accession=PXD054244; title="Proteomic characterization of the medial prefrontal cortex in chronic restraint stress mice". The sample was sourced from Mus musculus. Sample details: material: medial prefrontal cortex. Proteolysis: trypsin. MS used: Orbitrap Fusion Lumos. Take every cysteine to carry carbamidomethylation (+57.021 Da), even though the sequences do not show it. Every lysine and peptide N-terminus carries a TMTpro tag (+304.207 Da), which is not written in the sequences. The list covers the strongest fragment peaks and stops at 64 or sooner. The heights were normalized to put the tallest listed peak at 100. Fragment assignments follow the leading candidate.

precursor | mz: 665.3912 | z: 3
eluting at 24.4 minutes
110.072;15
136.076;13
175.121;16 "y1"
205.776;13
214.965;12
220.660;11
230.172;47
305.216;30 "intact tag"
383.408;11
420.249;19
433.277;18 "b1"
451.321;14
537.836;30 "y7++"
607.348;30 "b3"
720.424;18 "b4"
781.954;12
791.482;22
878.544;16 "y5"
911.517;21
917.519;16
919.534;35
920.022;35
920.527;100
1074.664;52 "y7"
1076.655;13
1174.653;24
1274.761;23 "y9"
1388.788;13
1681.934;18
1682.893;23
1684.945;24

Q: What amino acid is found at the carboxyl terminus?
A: Arginine, written R.

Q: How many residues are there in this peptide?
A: Number of residues: 13.

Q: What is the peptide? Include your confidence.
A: QSSLAEPVSPSKR [very strong, 99%]

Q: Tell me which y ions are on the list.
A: y1, y5, y7 and y9.

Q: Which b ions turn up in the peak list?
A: b1, b3 and b4.